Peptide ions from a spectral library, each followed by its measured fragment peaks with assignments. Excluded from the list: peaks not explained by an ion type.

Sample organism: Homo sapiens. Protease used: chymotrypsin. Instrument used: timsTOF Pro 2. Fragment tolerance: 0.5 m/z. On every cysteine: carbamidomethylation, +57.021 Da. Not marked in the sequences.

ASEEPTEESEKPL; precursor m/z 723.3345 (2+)
229.19,16 y2+
270.14,14 b3-H2O+
288.15,11 b3+
357.28,11 y3+
389.20,16 a4+
399.18,14 b4-H2O+
417.19,73 b4+
515.28,49 y9++
573.35,18 y5+
579.81,10 y10++
587.28,5 a6+
644.31,6 y11++
702.38,25 y6+
703.38,5 y6+ M+1
714.35,30 parent-H2O++
726.31,12 b7-H2O+
744.31,9 b7+
831.42,5 y7+
856.34,4 b8-NH3+
932.46,9 y8+
1012.50,6 y9-NH3+
1029.50,100 y9+
1030.50,46 y9+ M+1
1071.39,4 b10-H2O+
1089.41,9 b10+
1158.54,10 y10+
1287.57,6 y11+
Match probability: 99%

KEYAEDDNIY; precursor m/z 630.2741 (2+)
240.16,6 b2-H2O+
295.20,5 y2+
421.24,6 b3+
736.33,9 b6+
851.35,18 b7+
948.35,11 b8-NH3+
949.38,5 b8-NH3+ M+1
965.38,100 b8+
966.39,39 b8+ M+1
1050.46,9 a9+
1060.44,8 b9-H2O+
1078.46,35 b9+
1079.45,15 b9+ M+1
Match probability: 99%